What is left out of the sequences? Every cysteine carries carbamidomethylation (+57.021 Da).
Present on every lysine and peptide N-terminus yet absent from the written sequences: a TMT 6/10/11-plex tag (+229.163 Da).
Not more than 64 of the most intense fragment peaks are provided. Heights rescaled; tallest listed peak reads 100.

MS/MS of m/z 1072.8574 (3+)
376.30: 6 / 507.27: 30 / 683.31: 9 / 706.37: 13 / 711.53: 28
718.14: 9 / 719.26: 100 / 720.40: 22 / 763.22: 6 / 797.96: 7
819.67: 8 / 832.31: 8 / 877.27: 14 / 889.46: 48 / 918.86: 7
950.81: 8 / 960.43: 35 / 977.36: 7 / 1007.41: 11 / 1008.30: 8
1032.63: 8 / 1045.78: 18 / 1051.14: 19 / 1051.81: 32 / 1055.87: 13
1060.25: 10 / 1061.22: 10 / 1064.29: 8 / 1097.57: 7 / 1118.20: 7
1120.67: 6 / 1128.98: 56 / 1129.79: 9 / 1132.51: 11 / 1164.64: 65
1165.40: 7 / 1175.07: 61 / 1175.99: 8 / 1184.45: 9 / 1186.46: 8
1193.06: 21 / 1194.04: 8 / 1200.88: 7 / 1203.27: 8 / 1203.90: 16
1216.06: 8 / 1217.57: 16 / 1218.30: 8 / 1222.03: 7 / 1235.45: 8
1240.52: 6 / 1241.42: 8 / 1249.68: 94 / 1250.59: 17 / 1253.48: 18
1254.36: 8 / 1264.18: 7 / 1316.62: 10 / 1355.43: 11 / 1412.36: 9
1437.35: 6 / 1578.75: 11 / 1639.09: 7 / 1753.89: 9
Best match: DGTAHPAMCLQNLDM(ox)LNEAGLPDMK, probability 99%
PTMs: oxidation on M15
Elemental formula: C129[13C]8H224N34[15N]2O44S4
Precursor mass error: +0.5 ppm
Share of listed intensity explained: 63%
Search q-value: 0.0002
Protein match: Acylcarnitine hydrolase (Ces2c, Q91WG0)
Taxon: Mus musculus
Residues whose order the peaks leave open: D1-H5, P6-Q11, N17-E18, P22-D23
Fragment matches: y1 at 376.30 | y2 at 507.27 | y4 at 719.26 | y5 at 832.31 | y6 at 889.46 | y7 at 960.43 | y10 at 1316.62 | y12 at 1578.75 | y20++ at 1253.48 | b5 at 711.53 | b11++ at 706.37 | b12++ at 763.22 | b14 at 1753.89 | b14++ at 877.27 | b15++ at 950.81 | b16++ at 1007.41 | b18++ at 1128.98 | b19++ at 1164.64 | b20++ at 1193.06 | b21++ at 1249.68 | b23++ at 1355.43 | y9-NH3 at 1186.46 | b21-H2O++ at 1240.52 | b24-H2O++ at 1412.36 | a5 at 683.31 | b17-H2O++ or b17-NH3++ at 1055.87 | b20-NH3++ or b20-H2O++ at 1184.45 | y4 13C at 720.40

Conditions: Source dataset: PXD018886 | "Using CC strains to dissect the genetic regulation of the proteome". Sample: Mus musculus. Protease used: trypsin. Spectra were recorded on Orbitrap Fusion Lumos using CID fragmentation. Fragment tolerance: 0.5 m/z.